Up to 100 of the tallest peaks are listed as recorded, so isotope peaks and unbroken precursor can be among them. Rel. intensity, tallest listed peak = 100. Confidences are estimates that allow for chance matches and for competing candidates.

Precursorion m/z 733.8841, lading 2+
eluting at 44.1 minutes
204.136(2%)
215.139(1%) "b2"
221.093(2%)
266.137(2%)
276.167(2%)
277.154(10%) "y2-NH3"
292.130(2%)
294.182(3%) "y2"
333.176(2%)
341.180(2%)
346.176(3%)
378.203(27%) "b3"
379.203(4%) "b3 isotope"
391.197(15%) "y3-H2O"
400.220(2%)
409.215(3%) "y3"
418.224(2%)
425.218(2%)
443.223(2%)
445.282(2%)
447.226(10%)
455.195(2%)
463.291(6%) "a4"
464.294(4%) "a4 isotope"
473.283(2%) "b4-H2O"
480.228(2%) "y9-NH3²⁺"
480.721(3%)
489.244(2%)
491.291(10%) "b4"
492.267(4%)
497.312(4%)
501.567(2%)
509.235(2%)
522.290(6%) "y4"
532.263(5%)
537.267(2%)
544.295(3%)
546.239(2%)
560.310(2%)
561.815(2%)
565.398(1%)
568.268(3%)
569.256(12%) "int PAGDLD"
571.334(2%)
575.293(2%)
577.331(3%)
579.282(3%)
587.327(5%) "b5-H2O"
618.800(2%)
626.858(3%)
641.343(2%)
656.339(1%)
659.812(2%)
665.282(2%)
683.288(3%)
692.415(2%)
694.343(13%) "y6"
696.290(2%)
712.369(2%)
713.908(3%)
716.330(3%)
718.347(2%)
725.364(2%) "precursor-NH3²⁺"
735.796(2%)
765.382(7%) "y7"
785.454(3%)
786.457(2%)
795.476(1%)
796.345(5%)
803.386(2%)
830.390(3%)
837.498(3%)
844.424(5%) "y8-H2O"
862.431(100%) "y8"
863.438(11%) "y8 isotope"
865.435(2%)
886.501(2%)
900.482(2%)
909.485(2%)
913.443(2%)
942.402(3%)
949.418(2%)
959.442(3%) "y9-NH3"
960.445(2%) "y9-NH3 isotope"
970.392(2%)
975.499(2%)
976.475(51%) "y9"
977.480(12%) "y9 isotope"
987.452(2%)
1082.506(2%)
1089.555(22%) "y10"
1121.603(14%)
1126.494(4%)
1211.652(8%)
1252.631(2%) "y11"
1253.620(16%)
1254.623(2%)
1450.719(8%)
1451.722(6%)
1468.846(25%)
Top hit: TIYLNPAGDLDFK
Posterior probability: 0.99
Competing matches: none
Modifications: none | Precursor error: +5.7 ppm | Intensity explained: 59% | Bond coverage: 9 of 12 | Neutral mass: 1465.754 Da | Cleavage: one end was not made by the enzyme | Stretches of unproven order: T1-I2, G8-D9, F12-K13

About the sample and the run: The sample analysed here came from Flavobacterium johnsoniae. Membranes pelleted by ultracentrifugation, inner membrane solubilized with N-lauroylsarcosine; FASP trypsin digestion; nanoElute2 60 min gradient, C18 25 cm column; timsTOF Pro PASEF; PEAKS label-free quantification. The digesting enzyme was trypsin. Note that the instrument was timsTOF Pro.